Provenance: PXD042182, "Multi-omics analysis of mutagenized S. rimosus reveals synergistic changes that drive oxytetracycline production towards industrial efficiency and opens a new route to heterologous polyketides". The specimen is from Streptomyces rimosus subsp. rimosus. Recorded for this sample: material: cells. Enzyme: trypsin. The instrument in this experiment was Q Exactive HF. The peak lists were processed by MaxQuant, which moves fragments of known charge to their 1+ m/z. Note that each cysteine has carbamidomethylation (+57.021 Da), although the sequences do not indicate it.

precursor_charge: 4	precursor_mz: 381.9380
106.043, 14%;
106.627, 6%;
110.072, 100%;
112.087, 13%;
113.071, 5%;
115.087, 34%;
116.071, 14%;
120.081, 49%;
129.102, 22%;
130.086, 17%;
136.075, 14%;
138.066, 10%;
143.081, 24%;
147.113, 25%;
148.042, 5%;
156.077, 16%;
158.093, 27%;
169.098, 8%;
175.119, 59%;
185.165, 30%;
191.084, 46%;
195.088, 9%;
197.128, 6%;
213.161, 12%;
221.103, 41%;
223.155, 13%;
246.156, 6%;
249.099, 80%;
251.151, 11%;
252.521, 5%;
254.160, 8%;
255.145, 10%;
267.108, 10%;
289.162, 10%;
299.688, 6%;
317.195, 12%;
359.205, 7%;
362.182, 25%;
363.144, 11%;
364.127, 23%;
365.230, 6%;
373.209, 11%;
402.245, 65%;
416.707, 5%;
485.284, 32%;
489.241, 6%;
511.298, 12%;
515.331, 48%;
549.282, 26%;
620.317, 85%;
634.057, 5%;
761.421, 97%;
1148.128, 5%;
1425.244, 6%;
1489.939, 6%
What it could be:
- TGSHLHAQFGGDAAR, 0.90
Modifications: none | Formula: C64H97N23O21 | Matched intensity: 22% | Bond coverage: 5 of 14 | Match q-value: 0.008 | Source protein: Fatty acyl-CoA reductase (acr2, A0ABY3YXS5) | Protein positions: 198-212 | Precursor neutral mass: 1523.723 Da | Stretches of unproven order: T1-Q8, F9-G10, G11-D12
Annotation:
- 110.072: Imm-H
- 112.087: Imm-R-NH3
- 120.081: Imm-F
- 158.093: y1-NH3
- 175.119: y1
- 246.156: y2
- 317.195: y3
- 416.707: b8++
- 489.241: y5